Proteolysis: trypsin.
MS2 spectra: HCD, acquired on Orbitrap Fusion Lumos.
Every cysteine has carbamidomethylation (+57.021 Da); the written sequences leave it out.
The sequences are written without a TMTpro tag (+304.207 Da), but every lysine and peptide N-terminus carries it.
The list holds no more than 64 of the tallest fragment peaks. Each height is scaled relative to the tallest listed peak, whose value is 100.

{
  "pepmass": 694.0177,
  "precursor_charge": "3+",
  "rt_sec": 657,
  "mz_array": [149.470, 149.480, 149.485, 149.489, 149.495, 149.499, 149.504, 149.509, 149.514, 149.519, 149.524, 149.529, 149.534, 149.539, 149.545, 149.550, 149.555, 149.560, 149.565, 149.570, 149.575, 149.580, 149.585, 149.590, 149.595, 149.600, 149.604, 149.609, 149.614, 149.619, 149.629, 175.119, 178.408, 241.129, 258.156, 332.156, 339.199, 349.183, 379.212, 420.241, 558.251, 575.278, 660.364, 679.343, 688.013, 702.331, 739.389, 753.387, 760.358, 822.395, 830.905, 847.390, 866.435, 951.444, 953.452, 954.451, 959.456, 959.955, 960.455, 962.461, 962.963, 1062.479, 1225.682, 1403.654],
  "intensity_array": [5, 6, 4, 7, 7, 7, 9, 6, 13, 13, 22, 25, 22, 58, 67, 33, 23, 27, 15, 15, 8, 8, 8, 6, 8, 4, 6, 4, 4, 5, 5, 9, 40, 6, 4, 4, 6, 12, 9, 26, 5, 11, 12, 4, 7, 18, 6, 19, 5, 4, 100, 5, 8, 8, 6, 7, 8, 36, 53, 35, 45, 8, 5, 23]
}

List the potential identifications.
DTRPPFTNSGQPESSR (0.99)

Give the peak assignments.
175.119 y1+, 332.156 y3-NH3+, 339.199 b3++, 349.183 y3+, 379.212 b4-NH3++, 420.241 b1+, 558.251 y5-NH3+, 575.278 y5+, 660.364 b3-NH3+, 688.013 p-H2O+++, 702.331 y13++, 753.387 b11++, 760.358 y7+, 822.395 y15-NH3++, 830.905 y15++, 847.390 y8+, 866.435 b13++, 1062.479 y10+, 1403.654 y13+

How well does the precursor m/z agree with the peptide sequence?
Taking 694.0175 as the calculated m/z, the error equals +0.3 ppm.

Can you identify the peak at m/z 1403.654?
Ion: y13+. m/z: 1403.654. Corresponds to the last 13 residues (PPFTNSGQPESSR), charge 1+.

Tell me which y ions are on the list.
y1, y3, y5, y7, y8, y10, y13 and y15.

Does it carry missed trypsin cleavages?
No site was missed.